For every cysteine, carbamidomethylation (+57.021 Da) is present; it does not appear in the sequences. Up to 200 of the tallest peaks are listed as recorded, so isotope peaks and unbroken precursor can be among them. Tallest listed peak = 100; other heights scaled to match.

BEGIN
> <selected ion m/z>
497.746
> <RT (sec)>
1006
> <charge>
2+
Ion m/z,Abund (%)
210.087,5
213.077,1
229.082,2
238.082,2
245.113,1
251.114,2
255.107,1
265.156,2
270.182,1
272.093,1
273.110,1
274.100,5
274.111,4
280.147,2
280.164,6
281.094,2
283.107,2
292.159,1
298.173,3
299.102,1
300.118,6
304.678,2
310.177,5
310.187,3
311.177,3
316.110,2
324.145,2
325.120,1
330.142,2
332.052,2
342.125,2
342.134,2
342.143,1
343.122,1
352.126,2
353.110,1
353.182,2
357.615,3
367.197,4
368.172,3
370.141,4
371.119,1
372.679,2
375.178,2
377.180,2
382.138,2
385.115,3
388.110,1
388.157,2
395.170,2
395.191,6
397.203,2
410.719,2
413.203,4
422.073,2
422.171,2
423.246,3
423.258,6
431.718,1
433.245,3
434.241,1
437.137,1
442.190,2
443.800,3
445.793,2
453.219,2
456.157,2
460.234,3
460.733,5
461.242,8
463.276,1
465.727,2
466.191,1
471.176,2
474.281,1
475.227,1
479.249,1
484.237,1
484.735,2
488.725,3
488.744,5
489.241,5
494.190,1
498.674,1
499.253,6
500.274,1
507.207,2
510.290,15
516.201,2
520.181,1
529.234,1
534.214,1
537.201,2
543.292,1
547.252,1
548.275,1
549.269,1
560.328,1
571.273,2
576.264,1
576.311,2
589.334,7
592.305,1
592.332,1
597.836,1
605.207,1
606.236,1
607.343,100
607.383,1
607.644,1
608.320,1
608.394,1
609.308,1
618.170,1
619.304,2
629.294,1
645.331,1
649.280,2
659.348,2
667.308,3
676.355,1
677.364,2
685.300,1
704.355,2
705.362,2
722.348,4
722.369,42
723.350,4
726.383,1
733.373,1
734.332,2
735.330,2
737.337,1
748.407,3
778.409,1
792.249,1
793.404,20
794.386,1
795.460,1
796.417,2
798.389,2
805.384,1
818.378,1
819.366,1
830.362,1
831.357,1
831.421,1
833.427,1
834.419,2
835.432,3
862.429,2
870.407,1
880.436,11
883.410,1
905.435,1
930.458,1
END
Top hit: GGSADPSLYK
Match confidence: 99%
Alternatives: none
Mods: none
Molecular formula: C43H67N11O16
Calculated mass: 993.4767 Da
Intensity explained: 48%
Cleavages seen: 7 of 9
Labelled peaks: 255.107: b4-18, 274.100: int SAD, 280.164: int PSL-18, 298.173: int PSL, 300.118: int DPS, 310.177: y2, 397.203: y7^2+, 413.203: int DPSL, 423.258: y3, 431.718: y8-18^2+, 510.290: y4, 589.334: y5-18, 607.343: y5, 667.308: b8-18, 704.355: y6-18, 722.369: y6, 793.404: y7, 830.362: b9-18, 862.429: y8-18, 880.436: y8

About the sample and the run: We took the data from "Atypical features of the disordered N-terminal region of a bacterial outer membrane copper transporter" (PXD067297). Origin (species): Caulobacter vibrioides NA1000. Experimental condition: strain: NA1000; medium: PYE. Protease: trypsin. MS/MS acquired on timsTOF Pro.